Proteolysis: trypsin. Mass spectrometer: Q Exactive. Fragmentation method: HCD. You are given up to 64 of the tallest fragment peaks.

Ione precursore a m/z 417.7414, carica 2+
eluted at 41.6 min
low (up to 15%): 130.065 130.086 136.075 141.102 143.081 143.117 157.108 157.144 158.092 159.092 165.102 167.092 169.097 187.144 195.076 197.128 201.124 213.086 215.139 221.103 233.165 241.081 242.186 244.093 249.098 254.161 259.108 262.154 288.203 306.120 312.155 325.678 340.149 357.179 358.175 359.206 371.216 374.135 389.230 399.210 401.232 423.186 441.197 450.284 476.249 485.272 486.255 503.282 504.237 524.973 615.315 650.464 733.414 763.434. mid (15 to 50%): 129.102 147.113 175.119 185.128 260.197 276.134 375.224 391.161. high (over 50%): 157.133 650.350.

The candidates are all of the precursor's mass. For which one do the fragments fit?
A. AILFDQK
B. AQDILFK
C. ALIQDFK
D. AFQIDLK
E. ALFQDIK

Candidate E: ALFQDIK. Tally of matched b and y ions: 5 for A, 2 for B, 5 for C, 4 for D and 8 for E.

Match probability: 99%
Fragment matches:
147.113  y1
260.197  y2
375.224  y3
503.282  y4
650.350  y5
325.678  y5 2+
763.434  y6
185.128  b2
129.102  y1-H2O
130.086  y1-NH3
242.186  y2-H2O
485.272  y4-H2O
486.255  y4-NH3
157.133  a2
244.093  internal QD
276.134  internal FQ
357.179  internal QDI
391.161  internal FQD